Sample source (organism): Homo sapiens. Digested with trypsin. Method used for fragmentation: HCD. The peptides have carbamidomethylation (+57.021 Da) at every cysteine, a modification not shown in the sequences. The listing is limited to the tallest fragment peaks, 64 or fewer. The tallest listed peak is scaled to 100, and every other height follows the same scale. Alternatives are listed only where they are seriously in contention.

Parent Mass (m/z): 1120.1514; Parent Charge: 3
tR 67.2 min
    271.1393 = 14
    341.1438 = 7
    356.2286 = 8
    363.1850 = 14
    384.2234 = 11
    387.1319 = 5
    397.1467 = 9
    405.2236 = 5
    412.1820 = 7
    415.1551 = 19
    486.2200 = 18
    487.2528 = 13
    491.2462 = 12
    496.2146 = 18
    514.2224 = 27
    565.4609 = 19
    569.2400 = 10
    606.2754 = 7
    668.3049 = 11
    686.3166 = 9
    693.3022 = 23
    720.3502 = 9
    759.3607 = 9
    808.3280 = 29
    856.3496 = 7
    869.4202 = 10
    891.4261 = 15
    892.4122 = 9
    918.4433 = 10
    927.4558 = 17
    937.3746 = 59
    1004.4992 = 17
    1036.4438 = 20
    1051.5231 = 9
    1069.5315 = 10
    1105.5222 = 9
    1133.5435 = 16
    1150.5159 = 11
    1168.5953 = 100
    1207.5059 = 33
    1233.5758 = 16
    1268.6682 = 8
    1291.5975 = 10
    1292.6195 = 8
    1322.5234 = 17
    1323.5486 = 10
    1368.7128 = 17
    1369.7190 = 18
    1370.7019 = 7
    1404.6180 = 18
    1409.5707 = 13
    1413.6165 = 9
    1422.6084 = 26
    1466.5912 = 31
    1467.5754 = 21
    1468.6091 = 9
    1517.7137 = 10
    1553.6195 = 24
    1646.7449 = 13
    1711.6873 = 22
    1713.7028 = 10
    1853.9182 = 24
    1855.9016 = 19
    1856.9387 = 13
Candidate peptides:
1. DGGGAGVPGHLWEGNLEGTSGSDGNVEDSDQSEK isolated at M+1: 90%
Calculated monoisotopic mass: 3356.4301 Da; Intensity explained: 51%; Bonds covered: 20 of 33; Protein match: Rhox homeobox family member 2B (RHOXF2B, P0C7M4); Location: 79-112; Species: Homo sapiens
What each peak is: 363.1850 -> y3, 491.2462 -> y4, 606.2754 -> y5, 693.3022 -> y6, 808.3280 -> y7, 937.3746 -> y8, 1036.4438 -> y9, 1207.5059 -> y11, 1322.5234 -> y12, 1409.5707 -> y13, 1466.5912 -> y14, 1553.6195 -> y15, 1711.6873 -> y17, 856.3496 -> y17++, 1422.6084 -> y27++, 415.1551 -> b6, 514.2224 -> b7, 668.3049 -> b9, 918.4433 -> b11, 1233.5758 -> b13, 1404.6180 -> b15, 1517.7137 -> b16, 759.3607 -> b16++, 1646.7449 -> b17, 1413.6165 -> y27-H2O++, 397.1467 -> b6-H2O, 496.2146 -> b7-H2O, 271.1393 -> internal GNV, 405.2236 -> internal PGHL, 720.3502 -> internal PGHLWE